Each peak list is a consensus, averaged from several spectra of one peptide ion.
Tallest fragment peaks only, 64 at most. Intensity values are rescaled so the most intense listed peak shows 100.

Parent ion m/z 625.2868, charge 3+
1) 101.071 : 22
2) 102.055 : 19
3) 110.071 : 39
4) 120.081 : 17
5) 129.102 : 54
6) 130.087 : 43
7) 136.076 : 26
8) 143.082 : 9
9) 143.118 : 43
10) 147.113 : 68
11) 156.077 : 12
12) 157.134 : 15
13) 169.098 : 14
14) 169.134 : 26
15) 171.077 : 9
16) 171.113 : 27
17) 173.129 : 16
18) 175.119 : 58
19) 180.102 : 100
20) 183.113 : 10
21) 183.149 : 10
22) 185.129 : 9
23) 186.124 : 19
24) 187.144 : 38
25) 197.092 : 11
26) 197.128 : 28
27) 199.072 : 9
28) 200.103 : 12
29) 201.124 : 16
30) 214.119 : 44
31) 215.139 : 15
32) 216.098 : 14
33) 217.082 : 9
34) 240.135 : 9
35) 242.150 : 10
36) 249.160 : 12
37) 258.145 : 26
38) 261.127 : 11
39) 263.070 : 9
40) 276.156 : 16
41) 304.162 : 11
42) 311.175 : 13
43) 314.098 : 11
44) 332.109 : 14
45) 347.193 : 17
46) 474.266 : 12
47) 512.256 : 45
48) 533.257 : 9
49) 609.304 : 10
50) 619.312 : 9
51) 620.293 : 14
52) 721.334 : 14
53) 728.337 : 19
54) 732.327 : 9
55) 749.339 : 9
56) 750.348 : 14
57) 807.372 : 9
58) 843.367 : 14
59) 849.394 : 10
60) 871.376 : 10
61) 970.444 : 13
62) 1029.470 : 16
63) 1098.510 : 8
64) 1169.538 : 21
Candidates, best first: {"LM[Oxidation]DDTIAQVQTSGEAEK with a sodium ion in place of a proton (+21.982 Da); the site is not settled": "99%"}
Protein: Glutamate/aspartate import solute-binding protein (gltI, P37902); Residues: 248-264
Peak labels:
101.071 imm. Q
102.055 imm. E
129.102 y1-H2O
130.087 y1-NH3
147.113 y1
197.128 b2-CH4SO
258.145 y2-H2O
261.127 b2
276.156 y2
347.193 y3
807.372 y15++
871.376 y8
970.444 y9
1098.510 y10
1169.538 y11

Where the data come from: In terms of species, the sample is from Escherichia coli. Fragmented by HCD.